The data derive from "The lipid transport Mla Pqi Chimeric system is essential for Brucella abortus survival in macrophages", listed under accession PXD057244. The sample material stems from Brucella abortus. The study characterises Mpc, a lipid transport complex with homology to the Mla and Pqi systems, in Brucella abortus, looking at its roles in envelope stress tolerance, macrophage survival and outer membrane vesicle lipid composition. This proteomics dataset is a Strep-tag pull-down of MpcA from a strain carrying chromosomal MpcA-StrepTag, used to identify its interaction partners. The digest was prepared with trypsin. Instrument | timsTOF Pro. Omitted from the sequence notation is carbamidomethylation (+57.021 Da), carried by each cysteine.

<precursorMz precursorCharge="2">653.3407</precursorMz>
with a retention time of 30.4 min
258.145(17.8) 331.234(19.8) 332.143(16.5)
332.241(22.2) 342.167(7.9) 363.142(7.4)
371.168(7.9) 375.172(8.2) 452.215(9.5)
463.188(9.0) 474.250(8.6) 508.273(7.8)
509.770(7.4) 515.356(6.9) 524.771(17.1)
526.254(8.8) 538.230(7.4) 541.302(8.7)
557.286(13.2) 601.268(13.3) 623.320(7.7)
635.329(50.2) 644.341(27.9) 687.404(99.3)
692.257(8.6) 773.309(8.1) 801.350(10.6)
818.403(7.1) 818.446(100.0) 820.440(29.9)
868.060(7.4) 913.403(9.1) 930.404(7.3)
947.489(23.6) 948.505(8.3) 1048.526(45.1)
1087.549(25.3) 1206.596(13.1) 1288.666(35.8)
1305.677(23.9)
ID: VGTTEMGDAILAK, almost certain, 99%
Modifications: none | Formula: C55H96N14O20S | Theoretical neutral mass: 1304.6646 Da | Precursor error: +1.7 ppm | Matched intensity: 58% | Backbone bonds with an ion: 7 of 12 | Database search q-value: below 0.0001 | Neutral mass: 1304.667 Da
Fragment assignments:
m/z 258.15: b3
m/z 331.23: y3
m/z 332.14: internal TTE
m/z 463.19: internal TTEM
m/z 474.25: y9²⁺
m/z 515.36: y5
m/z 524.77: y10²⁺
m/z 601.27: b6-H2O
m/z 644.34: parent-H2O²⁺
m/z 687.40: y7
m/z 773.31: b8-H2O
m/z 818.45: y8
m/z 947.49: y9
m/z 1048.53: y10
m/z 1206.60: y12
m/z 1305.68: parent